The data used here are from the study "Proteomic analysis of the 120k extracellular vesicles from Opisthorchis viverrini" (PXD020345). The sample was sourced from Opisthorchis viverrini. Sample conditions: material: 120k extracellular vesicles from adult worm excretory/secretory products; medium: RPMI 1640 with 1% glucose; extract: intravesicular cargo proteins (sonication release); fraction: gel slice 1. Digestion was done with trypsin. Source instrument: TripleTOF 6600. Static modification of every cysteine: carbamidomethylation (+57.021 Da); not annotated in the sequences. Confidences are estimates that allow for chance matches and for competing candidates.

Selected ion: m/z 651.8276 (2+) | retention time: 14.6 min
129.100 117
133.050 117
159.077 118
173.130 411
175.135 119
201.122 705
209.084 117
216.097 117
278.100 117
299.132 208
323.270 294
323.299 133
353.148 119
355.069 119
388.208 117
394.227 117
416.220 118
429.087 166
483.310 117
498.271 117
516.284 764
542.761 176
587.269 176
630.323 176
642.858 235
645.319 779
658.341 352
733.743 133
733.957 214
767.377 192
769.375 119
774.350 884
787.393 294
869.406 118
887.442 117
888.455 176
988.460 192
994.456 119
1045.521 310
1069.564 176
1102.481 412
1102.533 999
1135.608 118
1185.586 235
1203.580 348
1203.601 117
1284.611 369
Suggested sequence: VTGGTLEEPGQSK (prob. 99%)
PTMs: none; Formula: C54H91N15O22; Intensity explained: 62%; Neutral mass: 1301.641 Da; Order not shown by the fragments: P9-K13
Annotation:
129.100,y1-H2O
159.077,TG internal
173.130,a2
201.122,b2
216.097,QS internal
416.220,b5
498.271,y5-H2O
516.284,y5
542.761,y11-H2O^2
645.319,y6
658.341,b7
769.375,b8-H2O
774.350,y7
787.393,b8
869.406,y8-H2O
887.442,y8
988.460,y9
1045.521,y10
1102.533,y11
1185.586,y12-H2O
1203.580,y12